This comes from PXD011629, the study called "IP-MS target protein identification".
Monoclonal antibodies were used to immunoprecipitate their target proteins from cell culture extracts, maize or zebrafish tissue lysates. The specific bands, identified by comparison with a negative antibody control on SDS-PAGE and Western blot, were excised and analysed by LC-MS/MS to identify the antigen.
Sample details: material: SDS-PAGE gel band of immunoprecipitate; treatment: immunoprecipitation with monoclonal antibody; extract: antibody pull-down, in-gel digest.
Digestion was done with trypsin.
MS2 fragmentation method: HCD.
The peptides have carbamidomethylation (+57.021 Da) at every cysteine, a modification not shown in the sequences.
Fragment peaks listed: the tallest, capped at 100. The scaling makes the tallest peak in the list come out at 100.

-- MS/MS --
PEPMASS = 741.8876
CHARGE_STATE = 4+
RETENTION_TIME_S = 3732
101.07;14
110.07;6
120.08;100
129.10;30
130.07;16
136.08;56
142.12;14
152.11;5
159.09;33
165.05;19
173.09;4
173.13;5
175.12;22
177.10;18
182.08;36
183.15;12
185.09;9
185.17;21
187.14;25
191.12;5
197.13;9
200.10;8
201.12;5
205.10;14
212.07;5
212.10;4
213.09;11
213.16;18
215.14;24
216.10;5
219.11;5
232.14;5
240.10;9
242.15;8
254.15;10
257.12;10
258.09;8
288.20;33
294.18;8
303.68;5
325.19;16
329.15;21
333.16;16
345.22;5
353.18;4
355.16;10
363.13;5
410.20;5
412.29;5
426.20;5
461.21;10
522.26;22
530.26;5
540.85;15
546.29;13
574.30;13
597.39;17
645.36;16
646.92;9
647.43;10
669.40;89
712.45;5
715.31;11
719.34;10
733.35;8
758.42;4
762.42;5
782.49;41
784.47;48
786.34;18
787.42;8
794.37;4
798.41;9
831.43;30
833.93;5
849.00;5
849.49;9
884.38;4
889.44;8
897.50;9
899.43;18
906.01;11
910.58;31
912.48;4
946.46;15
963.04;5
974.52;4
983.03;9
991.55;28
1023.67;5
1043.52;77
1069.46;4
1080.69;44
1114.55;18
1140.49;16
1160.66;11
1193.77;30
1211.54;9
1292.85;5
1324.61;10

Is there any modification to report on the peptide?
Affirmative: oxidation on M8.

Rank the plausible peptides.
LTGSYNTM[+15.9949]VGNNEGSMVLGLKLPNLLGR
Match confidence: near certain
Other contenders: nothing close

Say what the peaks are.
y6 at 669.40; Y immonium at 136.08; y15^2+ at 784.47; y10 at 1080.69; y7 at 782.49; y8 at 910.58; y11 at 1193.77; y19^2+ at 991.55; a2 at 187.14; b2 at 215.14; b5 at 522.26; y1 at 175.12; y11^2+ at 597.39; internal LPN at 325.19; y10^2+ at 540.85; y17^2+ at 906.01; b7-H2O at 719.34; b3-H2O at 254.15; y12^2+ isotope at 647.43; y12^2+ at 646.92; b2-H2O at 197.13; y19-NH3^2+ at 983.03; y17-NH3^2+ at 897.50; y16^2+ isotope at 849.49; y13^2+ at 712.45; y18^2+ at 963.04; y3 at 345.22; y16^2+ at 849.00; y12 at 1292.85; internal LGLK at 412.29; y2 at 232.14; y9 at 1023.67; internal NTM[+15.9949] at 363.13; b8 at 884.38
Probable second peptide in the scan: LVEGLQGQTWAPDWVEELR/3 at m/z 742.71, with b2 at 213.16; y2 at 288.20; y4 at 546.29; y5 at 645.36; y6 at 831.43; y7 at 946.46; y8 at 1043.52; y9 at 1114.55